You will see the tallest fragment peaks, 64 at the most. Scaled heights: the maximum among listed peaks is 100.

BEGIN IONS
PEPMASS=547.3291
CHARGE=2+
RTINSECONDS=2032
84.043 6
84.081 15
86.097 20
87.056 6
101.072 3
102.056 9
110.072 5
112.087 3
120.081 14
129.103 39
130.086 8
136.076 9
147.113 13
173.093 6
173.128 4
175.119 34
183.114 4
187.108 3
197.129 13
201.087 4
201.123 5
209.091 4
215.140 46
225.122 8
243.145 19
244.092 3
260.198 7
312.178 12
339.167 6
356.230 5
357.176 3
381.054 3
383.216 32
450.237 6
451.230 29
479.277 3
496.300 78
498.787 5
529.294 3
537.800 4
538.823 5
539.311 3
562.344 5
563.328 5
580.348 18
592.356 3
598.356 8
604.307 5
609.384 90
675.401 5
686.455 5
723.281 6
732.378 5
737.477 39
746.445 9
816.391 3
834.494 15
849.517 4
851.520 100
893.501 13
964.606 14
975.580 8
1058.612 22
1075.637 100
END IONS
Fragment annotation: 175.119: y1 +R, 312.178: y2 +H, 383.216: y3 +A, 496.300: y4 +L, 609.384: y5 +L, 737.477: y6 +K, 851.520: y7 +N, 964.606: y8 +I, 357.176: b3 +EIN, 598.356: b5 +KL, 479.277: y4-NH3, 592.356: y5-NH3, 834.494: y7-NH3, 225.122: b2-H2O, 339.167: b3-H2O, 580.348: b5-H2O, 102.056: a1, 215.140: a2, 243.145: int NK, 356.230: int INK, 84.043: Imm-E-H2O, 84.081: Imm-K-NH3, 86.097: Imm-L/I, 87.056: Imm-N, 110.072: Imm-H, 112.087: Imm-R-NH3
Best hit: EINKLLAHR - 0.99
Precursor mass error: +3.0 ppm
Matched intensity: 60%
Order taken from the database: none

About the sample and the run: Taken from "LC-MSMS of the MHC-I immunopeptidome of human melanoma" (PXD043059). The sample analysed here came from Homo sapiens. The sample: extract: MHC class I immunoprecipitated peptides. A protease was not used on the sample before the peptides were measured. MS used: orbitrap.